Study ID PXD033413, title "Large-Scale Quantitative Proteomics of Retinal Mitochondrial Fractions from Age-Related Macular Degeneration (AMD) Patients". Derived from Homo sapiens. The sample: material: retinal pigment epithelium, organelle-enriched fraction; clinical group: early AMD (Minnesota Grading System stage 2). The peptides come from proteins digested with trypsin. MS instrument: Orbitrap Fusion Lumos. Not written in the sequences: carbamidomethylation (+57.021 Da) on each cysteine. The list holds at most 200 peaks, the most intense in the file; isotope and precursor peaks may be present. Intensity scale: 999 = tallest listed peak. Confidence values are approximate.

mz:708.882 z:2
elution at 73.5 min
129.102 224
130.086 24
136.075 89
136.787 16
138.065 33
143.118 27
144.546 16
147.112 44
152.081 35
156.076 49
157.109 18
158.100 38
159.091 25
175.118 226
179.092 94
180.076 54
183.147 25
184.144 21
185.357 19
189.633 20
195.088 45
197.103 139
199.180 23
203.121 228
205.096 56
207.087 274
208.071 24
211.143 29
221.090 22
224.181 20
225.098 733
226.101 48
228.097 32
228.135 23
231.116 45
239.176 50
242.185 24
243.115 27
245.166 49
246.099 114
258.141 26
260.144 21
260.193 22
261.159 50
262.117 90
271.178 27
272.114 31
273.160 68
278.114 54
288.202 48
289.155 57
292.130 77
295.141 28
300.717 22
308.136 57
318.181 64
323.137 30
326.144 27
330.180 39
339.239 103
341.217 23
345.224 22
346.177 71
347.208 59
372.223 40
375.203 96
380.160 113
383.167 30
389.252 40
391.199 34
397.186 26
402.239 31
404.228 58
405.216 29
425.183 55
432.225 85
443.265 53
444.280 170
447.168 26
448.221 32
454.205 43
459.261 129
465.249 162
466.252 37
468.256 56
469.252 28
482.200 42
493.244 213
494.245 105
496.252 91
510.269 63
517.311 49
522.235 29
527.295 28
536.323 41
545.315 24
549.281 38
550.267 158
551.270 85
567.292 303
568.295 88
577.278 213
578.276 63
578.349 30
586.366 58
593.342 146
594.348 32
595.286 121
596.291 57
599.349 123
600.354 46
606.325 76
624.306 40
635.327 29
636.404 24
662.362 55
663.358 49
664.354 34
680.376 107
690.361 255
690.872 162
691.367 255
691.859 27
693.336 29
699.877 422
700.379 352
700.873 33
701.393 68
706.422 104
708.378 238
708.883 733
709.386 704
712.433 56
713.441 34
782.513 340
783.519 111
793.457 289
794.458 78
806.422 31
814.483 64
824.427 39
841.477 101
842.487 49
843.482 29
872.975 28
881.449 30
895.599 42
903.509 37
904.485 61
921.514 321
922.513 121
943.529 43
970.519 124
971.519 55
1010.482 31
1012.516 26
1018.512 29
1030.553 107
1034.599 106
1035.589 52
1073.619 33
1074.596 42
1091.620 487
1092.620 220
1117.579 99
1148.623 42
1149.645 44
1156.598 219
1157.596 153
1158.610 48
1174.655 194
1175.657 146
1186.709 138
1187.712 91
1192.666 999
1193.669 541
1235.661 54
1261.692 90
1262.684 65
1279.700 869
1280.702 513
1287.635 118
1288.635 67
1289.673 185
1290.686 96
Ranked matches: {"HSTGLQSLGFTLR": "99%"}
Mods: none | Formula: C62H101N19O19 | Intensity explained: 51%
Explained peaks: y1-H2O 157.11, y1 175.12, a2 197.10, internal GF 205.10, b2-H2O 207.09, b2 225.10, b2 iso1 226.10, y2-NH3 271.18, y2 288.20, b3-H2O 308.14, internal LGF 318.18, b3 326.14, y3-NH3 372.22, b4 383.17, y3 389.25, internal SLGF 405.22, b9-H2O^2 432.23, a5 468.26, b5 496.25, y4 536.32, y5 593.34, y5 iso1 594.35, b6 624.31, b7-H2O 693.34, precursor-H2O^2 699.88, precursor-H2O^2 iso1 700.38, y6 706.42, precursor^2 708.88, precursor^2 iso1 709.39, y7 793.46, y7 iso1 794.46, b8-H2O 806.42, b8 824.43, b9 881.45, y8-H2O 903.51, y8-NH3 904.49, y8 921.51, y8 iso1 922.51, y9 1034.60, y10-H2O 1073.62, y10-NH3 1074.60, y10 1091.62, y10 iso1 1092.62, y11-H2O 1174.66, y11-H2O iso1 1175.66, y11 1192.67, y11 iso1 1193.67, y12-H2O 1261.69, y12 1279.70, y12 iso1 1280.70
Probable second peptide in the scan: KMWEELPEVVR (2+, m/z 708.37): b2 260.14, y5 599.35, y6 712.43, y7 841.48, y8 970.52, y9 1156.60, y10 1287.64